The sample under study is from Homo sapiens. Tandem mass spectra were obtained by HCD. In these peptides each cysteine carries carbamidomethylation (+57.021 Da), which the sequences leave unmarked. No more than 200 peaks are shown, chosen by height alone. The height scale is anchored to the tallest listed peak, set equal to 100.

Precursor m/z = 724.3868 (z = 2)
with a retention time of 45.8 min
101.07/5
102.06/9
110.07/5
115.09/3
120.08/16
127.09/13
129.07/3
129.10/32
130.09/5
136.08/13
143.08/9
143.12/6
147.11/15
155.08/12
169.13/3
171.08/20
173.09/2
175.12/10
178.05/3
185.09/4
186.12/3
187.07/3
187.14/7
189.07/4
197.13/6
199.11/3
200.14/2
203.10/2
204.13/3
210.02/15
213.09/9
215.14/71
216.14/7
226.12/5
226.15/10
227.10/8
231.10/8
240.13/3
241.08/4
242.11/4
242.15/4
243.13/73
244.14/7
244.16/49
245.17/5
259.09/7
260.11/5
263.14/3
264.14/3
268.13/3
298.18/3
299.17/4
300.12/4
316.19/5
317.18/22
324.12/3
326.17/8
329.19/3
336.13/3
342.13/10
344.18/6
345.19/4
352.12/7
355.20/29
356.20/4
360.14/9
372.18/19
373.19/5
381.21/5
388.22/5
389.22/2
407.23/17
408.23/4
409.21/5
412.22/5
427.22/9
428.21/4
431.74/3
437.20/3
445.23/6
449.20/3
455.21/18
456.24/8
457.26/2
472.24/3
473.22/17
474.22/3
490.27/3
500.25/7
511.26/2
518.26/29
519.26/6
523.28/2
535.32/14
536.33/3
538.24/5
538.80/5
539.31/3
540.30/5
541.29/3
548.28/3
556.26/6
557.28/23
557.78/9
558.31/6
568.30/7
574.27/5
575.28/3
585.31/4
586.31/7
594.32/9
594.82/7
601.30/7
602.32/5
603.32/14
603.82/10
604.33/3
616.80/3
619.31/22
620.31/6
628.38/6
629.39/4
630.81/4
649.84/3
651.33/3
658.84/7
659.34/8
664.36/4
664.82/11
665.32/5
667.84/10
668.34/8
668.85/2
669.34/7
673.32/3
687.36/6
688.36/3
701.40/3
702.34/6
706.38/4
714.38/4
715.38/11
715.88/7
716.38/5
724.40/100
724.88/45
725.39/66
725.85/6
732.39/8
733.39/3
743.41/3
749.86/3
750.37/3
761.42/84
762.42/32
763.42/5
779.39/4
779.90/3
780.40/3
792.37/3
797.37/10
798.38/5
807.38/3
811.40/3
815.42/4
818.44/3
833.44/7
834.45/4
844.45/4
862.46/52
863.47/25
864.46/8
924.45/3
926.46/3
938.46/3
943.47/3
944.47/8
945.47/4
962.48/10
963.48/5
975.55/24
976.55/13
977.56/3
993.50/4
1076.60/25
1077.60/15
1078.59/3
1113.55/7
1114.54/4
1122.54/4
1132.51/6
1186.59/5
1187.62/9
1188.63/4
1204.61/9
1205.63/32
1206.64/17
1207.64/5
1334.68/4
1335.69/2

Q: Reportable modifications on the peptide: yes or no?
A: None to report.

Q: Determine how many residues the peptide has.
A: 12 residues in total.

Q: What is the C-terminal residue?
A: K (lysine).

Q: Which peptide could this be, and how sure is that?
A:
1) LEETLTPEKYPK (very high, 99%)

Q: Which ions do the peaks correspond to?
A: [(761.42, "y(6)"), (243.13, "b(2)"), (215.14, "a(2)"), (862.46, "y(7)"), (244.16, "y(2)"), (129.10, "y(1)-H2O"), (762.42, "y(6) 13C"), (1205.63, "y(10)"), (355.20, "PEK internal"), (518.26, "PEKY internal"), (1076.60, "y(9)"), (863.47, "y(7) 13C"), (975.55, "y(8)"), (372.18, "b(3)"), (455.21, "b(4)-H2O"), (407.23, "y(3)"), (1206.64, "y(10) 13C"), (473.22, "b(4)"), (147.11, "y(1)"), (1077.60, "y(9) 13C"), (603.32, "y(10)++"), (535.32, "y(4)"), (136.08, "immonium Y"), (976.55, "y(8) 13C"), (715.38, "p-H2O++"), (667.84, "y(11)++"), (226.15, "y(2)-H2O"), (342.13, "EET-H2O internal"), (603.82, "y(10)++ 13C"), (594.32, "y(10)-H2O++"), (213.09, "ET-H2O internal"), (102.06, "immonium E"), (1204.61, "b(10)"), (360.14, "EET internal"), (227.10, "PE internal"), (668.34, "y(11)++ 13C"), (231.10, "ET internal"), (659.34, "y(11)-NH3++"), (456.24, "TPEK internal"), (594.82, "y(10)-H2O++ 13C"), (715.88, "p-H2O++ 13C"), (244.14, "b(2) 13C"), (658.84, "y(11)-H2O++"), (259.09, "EE internal"), (586.31, "b(5)"), (568.30, "b(5)-H2O"), (216.14, "a(2) 13C"), (558.31, "a(5)"), (344.18, "a(3)"), (519.26, "PEKY internal 13C"), (687.36, "b(6)"), (445.23, "a(4)"), (245.17, "y(2) 13C"), (538.80, "y(9)++"), (130.09, "y(1)-NH3"), (763.42, "y(6) 13C2"), (1207.64, "y(10) 13C2"), (716.38, "p-H2O++ 13C2"), (381.21, "y(6)++"), (1186.59, "b(10)-H2O"), (316.19, "TLT internal"), (241.08, "EE-H2O internal"), (408.23, "y(3) 13C"), (844.45, "y(7)-H2O"), (664.36, "y(5)"), (1334.68, "y(11)"), (536.33, "y(4) 13C"), (474.22, "b(4) 13C"), (651.33, "b(11)++"), (604.33, "y(10)++ 13C2"), (199.11, "TP internal"), (431.74, "y(7)++"), (298.18, "TLT-H2O internal"), (688.36, "b(6) 13C"), (743.41, "y(6)-H2O"), (668.85, "y(11)++ 13C2"), (389.22, "y(3)-H2O"), (1335.69, "y(11) 13C"), (203.10, "ET-CO internal")]

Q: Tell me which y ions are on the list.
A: y1, y2, y3, y4, y5, y6, y7, y8, y9, y10 and y11.